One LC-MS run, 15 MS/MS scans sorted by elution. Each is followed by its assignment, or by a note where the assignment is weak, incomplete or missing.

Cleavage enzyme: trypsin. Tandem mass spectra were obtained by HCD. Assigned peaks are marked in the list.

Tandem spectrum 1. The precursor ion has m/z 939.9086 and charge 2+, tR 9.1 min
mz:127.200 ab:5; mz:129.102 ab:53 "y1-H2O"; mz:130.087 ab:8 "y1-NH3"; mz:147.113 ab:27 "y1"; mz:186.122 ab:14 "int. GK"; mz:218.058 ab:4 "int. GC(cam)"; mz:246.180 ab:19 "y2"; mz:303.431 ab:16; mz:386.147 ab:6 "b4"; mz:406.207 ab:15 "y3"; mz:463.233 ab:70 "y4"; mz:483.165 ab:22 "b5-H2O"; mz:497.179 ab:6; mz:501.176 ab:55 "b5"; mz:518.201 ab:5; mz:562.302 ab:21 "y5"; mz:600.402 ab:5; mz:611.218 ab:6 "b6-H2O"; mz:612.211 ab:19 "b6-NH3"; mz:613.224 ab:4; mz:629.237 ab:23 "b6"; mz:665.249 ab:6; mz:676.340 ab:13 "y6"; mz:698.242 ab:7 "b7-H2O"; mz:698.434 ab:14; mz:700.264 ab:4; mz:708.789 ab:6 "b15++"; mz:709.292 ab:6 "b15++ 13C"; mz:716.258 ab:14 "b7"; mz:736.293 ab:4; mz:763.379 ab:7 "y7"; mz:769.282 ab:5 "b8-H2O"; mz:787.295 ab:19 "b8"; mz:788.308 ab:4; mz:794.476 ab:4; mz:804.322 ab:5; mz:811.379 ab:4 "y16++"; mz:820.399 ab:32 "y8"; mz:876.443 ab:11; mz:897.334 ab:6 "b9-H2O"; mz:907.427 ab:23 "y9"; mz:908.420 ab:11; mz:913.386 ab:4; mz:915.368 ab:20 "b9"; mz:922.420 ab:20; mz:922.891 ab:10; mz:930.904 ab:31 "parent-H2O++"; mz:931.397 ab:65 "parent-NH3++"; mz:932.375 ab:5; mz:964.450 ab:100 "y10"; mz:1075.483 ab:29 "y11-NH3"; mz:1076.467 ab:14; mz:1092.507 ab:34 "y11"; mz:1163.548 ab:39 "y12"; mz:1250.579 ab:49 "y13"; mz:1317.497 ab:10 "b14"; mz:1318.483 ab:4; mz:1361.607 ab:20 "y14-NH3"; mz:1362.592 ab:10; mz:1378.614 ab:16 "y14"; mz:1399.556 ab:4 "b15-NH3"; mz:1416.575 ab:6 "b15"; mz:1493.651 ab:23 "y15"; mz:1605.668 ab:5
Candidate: C(pyrocam)GGKDQSAQGSGSNVGC(cam)VK (fair, 70%)

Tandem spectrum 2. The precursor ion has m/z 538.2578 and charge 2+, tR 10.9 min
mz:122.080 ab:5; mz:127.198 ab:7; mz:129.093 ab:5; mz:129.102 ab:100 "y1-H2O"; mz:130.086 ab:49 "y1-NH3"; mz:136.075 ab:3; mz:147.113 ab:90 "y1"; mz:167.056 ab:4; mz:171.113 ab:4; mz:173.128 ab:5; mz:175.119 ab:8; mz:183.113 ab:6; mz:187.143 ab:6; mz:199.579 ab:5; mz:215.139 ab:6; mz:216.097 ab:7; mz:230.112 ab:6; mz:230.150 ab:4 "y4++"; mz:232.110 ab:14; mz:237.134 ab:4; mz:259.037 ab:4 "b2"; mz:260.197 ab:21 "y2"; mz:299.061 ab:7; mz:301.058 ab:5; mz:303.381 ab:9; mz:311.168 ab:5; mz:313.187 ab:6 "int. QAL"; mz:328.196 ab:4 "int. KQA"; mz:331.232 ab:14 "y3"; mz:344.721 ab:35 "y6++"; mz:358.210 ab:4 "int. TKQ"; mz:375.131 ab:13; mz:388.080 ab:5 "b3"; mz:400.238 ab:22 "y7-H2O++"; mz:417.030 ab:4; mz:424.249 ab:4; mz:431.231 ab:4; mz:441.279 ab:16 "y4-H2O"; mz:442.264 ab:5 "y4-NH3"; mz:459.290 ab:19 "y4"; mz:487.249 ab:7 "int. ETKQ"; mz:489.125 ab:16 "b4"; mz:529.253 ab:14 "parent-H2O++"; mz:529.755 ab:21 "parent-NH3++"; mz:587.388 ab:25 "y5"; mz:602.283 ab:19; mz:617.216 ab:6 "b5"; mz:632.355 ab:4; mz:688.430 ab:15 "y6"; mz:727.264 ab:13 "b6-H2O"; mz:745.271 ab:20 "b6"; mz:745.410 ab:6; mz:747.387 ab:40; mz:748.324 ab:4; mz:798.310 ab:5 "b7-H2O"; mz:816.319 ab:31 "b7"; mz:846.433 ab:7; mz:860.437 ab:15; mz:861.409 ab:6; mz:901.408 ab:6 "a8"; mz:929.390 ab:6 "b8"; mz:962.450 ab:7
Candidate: C(pyrocam)DETKQALK (fair, 75%)

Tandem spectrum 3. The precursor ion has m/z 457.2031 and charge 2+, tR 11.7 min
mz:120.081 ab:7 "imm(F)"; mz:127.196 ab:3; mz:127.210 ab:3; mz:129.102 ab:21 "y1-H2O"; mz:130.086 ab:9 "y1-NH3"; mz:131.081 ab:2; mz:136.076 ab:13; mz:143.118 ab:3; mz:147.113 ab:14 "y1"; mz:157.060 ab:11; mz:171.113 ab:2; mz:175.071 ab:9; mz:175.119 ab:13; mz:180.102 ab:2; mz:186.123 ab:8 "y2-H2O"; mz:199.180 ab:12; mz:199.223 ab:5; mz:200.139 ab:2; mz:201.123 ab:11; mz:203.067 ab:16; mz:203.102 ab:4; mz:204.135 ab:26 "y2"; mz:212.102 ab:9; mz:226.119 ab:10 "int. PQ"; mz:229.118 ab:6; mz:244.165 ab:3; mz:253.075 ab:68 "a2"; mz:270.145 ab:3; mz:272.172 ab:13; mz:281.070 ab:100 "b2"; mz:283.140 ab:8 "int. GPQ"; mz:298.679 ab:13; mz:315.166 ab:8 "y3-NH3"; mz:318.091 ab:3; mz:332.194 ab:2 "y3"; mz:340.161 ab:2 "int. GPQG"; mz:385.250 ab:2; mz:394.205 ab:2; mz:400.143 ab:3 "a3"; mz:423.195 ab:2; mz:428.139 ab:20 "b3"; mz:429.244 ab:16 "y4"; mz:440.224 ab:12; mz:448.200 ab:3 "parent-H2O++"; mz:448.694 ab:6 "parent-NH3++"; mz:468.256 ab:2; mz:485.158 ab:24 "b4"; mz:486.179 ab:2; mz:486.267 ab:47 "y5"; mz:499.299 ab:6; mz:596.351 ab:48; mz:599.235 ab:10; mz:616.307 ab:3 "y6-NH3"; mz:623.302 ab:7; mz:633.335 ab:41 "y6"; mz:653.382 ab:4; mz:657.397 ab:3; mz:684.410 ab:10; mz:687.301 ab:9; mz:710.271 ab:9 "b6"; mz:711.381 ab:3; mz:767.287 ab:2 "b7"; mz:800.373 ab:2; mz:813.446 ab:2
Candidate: C(pyrocam)HFGPQGK (fair, 75%)

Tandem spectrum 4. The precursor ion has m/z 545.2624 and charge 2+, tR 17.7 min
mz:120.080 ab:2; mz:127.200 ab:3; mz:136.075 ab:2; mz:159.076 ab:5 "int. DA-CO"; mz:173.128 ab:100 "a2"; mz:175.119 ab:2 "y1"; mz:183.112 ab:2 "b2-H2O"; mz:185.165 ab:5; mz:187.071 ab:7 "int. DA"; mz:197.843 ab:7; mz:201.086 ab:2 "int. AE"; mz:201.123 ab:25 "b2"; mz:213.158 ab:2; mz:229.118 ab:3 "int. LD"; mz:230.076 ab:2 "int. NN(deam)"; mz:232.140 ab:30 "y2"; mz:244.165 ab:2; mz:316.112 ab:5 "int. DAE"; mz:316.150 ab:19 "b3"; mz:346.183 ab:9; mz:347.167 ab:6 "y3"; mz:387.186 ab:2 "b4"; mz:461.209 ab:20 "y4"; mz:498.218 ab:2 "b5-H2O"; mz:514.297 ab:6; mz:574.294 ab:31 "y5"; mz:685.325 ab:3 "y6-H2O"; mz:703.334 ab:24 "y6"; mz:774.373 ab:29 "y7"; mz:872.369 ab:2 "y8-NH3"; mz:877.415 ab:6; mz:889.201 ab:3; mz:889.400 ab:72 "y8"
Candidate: SLDAEINN(deam)GR (good, 95%)
Modifications: deamidation on N8
Residues the ladder does not order: S1-L2

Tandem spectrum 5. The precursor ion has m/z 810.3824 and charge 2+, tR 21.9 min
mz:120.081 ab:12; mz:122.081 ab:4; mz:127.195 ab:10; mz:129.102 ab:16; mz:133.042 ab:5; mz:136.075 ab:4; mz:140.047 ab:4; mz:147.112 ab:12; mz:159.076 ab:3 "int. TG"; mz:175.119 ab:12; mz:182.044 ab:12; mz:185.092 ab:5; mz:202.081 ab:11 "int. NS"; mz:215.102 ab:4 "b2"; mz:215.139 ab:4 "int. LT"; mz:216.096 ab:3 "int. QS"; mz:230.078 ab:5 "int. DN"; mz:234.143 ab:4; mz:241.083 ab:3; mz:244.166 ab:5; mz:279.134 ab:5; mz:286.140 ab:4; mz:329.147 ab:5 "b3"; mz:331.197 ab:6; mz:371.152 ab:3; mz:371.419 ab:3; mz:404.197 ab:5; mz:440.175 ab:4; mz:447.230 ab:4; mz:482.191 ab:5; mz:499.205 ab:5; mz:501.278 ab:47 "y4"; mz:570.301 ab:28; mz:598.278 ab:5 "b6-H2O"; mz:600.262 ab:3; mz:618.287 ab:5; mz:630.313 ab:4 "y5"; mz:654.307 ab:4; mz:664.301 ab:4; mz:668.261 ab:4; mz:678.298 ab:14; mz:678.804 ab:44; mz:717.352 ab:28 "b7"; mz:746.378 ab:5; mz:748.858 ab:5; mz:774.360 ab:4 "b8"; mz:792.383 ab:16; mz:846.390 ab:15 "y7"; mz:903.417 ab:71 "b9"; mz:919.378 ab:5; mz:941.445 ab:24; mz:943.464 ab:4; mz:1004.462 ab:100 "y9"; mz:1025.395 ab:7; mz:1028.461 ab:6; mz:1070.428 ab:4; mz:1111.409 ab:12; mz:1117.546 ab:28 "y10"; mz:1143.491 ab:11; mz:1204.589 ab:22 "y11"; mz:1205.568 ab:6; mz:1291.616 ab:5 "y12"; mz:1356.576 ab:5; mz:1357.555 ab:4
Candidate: VDNSSLTGESEPQSR(me) (speculative, 25%) or VDNSSLTGESE(me)PQSR (speculative, 25%)
The peaks do not settle the modification site.

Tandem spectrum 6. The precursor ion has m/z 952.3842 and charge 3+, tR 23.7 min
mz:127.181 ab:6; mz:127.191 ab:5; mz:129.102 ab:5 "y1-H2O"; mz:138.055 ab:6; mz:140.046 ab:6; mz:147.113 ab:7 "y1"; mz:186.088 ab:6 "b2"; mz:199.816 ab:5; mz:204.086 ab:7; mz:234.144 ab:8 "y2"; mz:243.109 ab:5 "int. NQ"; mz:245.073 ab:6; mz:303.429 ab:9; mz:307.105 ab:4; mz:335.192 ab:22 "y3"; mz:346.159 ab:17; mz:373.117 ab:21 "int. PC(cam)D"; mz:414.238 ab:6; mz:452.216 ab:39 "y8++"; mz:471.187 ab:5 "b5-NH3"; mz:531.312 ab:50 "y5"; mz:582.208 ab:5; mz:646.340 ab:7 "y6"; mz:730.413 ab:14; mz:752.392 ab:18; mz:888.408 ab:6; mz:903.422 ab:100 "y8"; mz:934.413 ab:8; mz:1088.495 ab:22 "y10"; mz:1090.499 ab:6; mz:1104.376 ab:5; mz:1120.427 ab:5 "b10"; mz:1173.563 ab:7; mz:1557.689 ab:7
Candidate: ANSNTEC(cam)EDVNEC(cam)NQGQPC(cam)DPVTSK at M+2 (tentative, 55%) or ANSNTEC(cam)EDVNEC(cam)N(deam)QGQPC(cam)DPVTSK at M+1 (speculative, 10%) or ANSNTEC(cam)EDVN(deam)EC(cam)NQGQPC(cam)DPVTSK at M+1 (speculative, 10%) or ANSN(deam)TEC(cam)EDVNEC(cam)NQGQPC(cam)DPVTSK at M+1 (speculative, 10%)
The 1 Da shift has two readings: isotope or deamidation.

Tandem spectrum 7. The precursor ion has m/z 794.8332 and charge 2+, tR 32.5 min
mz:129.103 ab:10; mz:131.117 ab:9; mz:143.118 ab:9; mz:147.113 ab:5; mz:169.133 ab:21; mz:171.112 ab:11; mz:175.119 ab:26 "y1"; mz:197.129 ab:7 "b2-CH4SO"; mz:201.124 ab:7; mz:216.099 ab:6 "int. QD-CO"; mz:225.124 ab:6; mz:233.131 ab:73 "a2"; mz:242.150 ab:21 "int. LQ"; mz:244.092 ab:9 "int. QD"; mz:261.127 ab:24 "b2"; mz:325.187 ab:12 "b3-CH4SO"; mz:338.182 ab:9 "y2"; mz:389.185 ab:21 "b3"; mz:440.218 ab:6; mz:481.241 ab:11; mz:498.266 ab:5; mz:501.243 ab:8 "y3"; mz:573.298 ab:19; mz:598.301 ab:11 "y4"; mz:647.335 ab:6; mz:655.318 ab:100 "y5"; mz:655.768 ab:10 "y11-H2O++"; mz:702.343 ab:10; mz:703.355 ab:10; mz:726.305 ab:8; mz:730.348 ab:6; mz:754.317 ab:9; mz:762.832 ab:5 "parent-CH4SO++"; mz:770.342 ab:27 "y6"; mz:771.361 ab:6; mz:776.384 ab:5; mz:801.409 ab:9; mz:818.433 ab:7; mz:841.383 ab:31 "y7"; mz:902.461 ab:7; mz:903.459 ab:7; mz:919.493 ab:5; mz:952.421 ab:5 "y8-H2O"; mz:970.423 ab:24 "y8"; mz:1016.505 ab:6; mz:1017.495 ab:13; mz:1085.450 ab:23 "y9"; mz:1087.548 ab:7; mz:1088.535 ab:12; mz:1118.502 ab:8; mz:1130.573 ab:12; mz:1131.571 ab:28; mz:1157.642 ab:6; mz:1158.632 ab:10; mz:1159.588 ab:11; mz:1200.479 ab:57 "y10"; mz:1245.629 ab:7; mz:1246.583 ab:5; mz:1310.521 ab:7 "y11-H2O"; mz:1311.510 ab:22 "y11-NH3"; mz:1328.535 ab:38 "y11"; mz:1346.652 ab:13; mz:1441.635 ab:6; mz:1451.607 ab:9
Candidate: M(ox)LQDDEADGPYYR (firm, 99%)
Modifications: oxidation on M1
Residues the ladder does not order: M1-L2

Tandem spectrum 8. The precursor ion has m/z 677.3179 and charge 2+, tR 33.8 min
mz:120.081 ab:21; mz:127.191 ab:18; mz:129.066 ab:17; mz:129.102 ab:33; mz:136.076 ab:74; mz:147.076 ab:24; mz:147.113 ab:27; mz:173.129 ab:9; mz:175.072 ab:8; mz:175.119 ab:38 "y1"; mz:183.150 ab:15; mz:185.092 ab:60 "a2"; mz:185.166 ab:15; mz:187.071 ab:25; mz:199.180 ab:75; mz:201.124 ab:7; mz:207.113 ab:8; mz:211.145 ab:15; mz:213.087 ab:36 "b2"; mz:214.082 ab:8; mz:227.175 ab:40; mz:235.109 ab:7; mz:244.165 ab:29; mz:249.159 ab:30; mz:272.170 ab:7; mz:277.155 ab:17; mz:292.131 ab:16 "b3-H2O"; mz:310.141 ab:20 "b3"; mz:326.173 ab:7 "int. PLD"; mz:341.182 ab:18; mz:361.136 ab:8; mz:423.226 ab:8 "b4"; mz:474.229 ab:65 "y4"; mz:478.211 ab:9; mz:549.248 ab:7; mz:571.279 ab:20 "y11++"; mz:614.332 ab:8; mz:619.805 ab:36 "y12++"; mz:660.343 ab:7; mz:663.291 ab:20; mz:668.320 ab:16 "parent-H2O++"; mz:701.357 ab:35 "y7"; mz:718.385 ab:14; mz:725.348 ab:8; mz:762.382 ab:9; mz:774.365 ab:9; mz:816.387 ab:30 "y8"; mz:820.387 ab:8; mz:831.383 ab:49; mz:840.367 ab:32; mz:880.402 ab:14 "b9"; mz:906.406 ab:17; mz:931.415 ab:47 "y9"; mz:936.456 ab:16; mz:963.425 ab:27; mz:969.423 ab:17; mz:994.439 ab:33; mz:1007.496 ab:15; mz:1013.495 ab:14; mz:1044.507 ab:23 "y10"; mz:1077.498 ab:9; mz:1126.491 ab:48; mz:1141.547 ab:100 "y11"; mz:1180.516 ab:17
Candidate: DPPLDDGAVPSDR (firm, 99%)
Modifications: none
Residues the ladder does not order: G7-V9, P10-D12

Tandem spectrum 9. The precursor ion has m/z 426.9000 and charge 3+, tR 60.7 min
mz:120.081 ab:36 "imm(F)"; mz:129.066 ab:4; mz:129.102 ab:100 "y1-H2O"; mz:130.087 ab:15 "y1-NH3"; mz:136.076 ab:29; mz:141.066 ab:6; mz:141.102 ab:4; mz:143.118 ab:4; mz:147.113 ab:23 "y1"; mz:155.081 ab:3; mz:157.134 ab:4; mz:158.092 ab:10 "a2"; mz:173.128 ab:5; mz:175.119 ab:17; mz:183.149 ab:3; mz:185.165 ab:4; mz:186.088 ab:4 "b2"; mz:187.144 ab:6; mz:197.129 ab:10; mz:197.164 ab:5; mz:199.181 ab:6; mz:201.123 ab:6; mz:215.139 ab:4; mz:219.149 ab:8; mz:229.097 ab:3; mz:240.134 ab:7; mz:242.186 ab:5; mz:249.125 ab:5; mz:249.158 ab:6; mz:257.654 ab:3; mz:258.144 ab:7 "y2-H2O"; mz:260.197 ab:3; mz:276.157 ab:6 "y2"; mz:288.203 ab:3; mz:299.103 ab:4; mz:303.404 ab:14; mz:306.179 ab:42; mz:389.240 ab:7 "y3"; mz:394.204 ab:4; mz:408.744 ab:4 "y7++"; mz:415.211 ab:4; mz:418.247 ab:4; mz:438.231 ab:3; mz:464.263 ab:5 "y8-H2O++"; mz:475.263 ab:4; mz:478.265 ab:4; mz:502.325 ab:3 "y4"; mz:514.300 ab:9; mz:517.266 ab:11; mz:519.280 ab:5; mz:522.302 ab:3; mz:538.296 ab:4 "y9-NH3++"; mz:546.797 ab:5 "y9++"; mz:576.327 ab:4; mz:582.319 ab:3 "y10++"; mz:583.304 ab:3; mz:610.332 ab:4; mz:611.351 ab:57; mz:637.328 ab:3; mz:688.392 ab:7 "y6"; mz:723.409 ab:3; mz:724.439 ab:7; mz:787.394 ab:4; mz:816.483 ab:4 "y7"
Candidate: NAFEKGEILEK at M+1 (firm, 99%)
Modifications: none
Residues the ladder does not order: F3-E4, G6-E7

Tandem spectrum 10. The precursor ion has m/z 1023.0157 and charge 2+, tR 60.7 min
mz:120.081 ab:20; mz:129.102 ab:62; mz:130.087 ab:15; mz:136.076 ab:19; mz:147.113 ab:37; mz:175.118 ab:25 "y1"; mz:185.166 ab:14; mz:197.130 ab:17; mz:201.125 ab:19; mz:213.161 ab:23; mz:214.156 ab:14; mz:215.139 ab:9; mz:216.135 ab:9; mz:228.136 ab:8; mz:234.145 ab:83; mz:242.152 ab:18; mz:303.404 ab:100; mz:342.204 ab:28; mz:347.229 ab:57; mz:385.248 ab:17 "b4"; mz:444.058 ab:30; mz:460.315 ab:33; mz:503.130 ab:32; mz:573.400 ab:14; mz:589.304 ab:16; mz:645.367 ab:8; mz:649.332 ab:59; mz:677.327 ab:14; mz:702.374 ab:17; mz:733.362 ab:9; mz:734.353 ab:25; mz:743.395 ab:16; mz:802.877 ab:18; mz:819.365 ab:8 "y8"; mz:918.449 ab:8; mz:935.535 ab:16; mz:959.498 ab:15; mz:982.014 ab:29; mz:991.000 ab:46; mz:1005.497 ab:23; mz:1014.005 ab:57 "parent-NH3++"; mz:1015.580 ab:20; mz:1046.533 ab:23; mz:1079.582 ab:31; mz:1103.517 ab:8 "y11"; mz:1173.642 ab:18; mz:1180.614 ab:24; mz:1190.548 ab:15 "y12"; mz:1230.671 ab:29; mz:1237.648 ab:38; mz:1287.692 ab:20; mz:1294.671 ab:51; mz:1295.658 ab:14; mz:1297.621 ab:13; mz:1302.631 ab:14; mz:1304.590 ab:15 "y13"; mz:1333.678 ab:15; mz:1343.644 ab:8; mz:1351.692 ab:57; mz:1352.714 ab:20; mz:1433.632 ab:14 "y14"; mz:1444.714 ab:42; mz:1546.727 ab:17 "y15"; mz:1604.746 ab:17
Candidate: IASLLLENSANVDAQDSAGR at M+1 (good, 90%)
Modifications: none
Species: Stylophora pistillata
Residues the ladder does not order: I1-L4, A10-V12, D13-G19

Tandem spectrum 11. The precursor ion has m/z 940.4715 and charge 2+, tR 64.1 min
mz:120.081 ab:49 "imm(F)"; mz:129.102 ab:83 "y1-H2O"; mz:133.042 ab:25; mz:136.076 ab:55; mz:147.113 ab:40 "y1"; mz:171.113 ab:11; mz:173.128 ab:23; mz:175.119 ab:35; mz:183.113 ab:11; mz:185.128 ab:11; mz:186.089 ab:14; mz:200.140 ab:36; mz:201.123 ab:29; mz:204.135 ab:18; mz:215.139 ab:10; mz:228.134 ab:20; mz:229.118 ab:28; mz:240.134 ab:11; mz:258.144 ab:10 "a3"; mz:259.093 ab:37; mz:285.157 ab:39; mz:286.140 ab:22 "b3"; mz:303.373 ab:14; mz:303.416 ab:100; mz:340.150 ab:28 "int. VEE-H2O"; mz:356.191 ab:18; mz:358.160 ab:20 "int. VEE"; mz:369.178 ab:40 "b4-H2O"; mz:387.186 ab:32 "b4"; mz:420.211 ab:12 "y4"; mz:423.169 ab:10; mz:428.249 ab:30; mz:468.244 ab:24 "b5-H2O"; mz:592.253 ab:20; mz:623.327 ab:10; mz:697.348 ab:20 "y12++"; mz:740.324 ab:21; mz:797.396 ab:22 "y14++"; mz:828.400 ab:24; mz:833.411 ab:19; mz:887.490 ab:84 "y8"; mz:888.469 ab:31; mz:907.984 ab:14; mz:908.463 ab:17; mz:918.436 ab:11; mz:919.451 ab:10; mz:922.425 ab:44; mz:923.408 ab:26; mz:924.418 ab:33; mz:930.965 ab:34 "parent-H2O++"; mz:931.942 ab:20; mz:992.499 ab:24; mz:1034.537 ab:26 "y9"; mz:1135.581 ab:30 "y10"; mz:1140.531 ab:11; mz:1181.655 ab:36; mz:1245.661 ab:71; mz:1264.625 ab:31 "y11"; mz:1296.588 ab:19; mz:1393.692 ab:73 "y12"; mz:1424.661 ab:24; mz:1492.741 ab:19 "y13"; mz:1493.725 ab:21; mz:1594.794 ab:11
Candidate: DGLTVEETFPLKESGEK at M+1 (firm, 99%)
Modifications: none
Residues the ladder does not order: D1-L3, P10-E13, S14-E16

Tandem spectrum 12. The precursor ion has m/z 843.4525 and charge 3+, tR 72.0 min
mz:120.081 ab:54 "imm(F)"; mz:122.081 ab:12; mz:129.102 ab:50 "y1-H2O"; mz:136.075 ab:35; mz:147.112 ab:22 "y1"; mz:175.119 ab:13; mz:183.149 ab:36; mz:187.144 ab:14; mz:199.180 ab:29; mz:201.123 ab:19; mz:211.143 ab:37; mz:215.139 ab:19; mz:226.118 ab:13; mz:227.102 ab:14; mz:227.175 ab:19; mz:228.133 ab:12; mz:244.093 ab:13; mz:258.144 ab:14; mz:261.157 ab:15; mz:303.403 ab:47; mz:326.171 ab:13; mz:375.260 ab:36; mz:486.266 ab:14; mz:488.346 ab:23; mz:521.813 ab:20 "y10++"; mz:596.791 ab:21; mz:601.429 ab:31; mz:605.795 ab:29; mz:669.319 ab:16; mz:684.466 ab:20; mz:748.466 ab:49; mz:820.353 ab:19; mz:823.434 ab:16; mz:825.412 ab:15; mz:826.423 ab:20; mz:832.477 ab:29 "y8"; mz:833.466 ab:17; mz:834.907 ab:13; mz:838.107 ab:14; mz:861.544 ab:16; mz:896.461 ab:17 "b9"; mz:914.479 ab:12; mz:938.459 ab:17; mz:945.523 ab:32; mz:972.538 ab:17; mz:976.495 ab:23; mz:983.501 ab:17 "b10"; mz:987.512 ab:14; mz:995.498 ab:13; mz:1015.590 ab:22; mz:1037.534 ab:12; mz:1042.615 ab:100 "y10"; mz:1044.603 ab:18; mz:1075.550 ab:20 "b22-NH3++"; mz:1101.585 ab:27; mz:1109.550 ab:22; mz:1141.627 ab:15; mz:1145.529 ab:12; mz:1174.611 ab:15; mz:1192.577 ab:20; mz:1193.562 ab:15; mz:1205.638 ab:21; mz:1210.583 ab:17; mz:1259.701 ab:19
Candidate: AAPSHTIFASNTSSLPIAEIASITK at M+1 (fair, 65%) or AAPSHTIFASN(deam)TSSLPIAEIASITK (speculative, 10%)
The 1 Da shift has two readings: isotope or deamidation.

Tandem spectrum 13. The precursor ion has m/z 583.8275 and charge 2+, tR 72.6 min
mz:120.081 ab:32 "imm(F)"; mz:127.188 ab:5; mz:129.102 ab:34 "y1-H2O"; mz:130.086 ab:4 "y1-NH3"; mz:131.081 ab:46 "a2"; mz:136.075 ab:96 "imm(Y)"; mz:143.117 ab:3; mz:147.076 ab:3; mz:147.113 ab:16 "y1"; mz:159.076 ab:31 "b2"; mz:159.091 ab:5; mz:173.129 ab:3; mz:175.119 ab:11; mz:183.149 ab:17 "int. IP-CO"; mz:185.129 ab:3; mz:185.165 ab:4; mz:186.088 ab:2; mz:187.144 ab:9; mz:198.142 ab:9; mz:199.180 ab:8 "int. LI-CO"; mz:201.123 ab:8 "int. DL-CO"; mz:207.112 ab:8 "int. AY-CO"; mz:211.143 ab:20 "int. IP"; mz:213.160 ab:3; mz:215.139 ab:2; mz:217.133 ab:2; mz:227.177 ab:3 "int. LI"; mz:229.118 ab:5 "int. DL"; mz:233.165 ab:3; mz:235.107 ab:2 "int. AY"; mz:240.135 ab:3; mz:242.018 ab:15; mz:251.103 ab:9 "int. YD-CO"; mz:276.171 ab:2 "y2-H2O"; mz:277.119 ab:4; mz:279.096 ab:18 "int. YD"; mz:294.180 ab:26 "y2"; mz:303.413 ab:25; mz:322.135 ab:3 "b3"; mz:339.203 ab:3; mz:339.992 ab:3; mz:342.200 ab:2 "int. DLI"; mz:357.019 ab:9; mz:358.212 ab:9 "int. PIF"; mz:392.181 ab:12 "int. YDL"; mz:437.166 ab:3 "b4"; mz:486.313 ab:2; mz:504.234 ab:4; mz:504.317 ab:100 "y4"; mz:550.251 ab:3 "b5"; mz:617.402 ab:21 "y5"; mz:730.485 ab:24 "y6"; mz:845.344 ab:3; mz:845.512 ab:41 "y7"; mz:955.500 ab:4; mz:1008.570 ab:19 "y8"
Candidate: SAYDLIPIFK (firm, 99%)
Modifications: none
Residues the ladder does not order: S1-A2, P7-I8

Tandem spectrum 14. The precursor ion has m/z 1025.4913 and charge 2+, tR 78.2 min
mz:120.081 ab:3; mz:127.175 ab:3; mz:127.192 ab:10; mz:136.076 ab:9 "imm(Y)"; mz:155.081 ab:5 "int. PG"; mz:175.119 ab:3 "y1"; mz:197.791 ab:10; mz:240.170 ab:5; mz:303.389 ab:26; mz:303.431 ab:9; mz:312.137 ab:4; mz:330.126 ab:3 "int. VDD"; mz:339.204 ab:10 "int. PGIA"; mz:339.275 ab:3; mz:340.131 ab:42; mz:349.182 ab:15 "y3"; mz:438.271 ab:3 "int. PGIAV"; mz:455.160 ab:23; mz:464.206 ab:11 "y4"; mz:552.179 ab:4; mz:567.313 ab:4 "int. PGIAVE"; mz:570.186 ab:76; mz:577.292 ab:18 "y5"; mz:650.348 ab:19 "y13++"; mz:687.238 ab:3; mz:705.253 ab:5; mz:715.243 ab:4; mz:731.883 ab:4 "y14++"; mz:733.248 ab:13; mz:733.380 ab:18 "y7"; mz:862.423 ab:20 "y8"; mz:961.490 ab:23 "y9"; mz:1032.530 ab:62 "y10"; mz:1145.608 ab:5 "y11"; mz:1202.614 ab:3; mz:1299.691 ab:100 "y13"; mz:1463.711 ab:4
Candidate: C(cam)PVDDYPGIAVEGVLDSSR at M+1 (firm, 99%)
Modifications: carbamidomethylation on C1
Species: Stylophora pistillata
Residues the ladder does not order: C1-D5, P7-G8, G13-V14

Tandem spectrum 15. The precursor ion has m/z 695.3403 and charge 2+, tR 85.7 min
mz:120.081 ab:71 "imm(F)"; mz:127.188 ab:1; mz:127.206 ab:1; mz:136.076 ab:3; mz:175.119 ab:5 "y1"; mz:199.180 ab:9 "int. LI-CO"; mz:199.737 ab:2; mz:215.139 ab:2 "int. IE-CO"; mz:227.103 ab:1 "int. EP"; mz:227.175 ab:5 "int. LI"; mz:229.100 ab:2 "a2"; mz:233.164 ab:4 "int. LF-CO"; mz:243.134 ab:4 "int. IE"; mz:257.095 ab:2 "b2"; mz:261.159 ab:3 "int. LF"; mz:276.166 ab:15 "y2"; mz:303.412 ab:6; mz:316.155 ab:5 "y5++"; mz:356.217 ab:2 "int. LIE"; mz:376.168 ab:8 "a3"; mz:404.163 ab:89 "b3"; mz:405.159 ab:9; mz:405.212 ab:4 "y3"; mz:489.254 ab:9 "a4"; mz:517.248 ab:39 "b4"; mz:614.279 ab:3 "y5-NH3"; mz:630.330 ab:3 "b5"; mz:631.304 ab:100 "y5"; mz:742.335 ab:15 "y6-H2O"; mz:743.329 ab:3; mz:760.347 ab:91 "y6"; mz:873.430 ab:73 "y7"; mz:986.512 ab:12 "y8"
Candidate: C(pyrocam)LFLIEPEETR (fair, 75%)